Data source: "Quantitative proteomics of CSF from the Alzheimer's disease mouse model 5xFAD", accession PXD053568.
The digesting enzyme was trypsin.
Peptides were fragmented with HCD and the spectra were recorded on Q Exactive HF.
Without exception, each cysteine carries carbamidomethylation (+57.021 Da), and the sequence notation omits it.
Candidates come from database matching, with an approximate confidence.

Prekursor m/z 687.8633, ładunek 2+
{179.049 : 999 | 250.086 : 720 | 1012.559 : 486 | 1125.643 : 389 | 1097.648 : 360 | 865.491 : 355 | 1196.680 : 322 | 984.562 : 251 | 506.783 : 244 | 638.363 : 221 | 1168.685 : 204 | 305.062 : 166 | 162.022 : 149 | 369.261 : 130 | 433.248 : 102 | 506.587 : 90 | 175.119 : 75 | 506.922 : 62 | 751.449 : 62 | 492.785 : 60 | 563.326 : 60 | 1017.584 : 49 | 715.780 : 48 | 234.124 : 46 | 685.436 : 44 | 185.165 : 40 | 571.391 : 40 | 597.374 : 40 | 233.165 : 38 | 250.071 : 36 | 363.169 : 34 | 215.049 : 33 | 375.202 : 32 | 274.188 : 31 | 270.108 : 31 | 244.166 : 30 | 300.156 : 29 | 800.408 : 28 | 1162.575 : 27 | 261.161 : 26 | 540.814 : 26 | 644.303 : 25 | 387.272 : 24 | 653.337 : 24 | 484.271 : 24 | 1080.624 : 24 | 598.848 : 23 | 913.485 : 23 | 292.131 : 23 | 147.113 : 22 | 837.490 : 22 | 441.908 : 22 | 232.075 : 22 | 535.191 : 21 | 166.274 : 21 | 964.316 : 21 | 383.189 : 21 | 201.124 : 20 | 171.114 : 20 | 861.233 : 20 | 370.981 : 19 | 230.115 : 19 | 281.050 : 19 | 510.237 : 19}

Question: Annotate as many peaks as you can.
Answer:
179.049	y1
185.165	a2
232.075	y2-H2O
233.165	int(FL-CO)
250.086	y2
261.161	int(FL)
270.108	int(PGD)
363.169	y3
369.261	b3
375.202	int(INF)
433.248	b8^2
506.783	b9^2
510.237	y4
563.326	b10^2
598.848	b11^2
638.363	b6
644.303	int(PGDINF)
751.449	b7
837.490	a8
865.491	b8
984.562	a9
1012.559	b9
1097.648	a10
1125.643	b10
1162.575	y10
1168.685	a11
1196.680	b11

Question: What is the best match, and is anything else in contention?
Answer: LVRPGDINFLAC
Confidence in the match: 99%

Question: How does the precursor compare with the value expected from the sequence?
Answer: m/z (calc) = 687.8636; error = -0.4 ppm.

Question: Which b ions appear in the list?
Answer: b3, b6, b7, b8, b9, b10 and b11.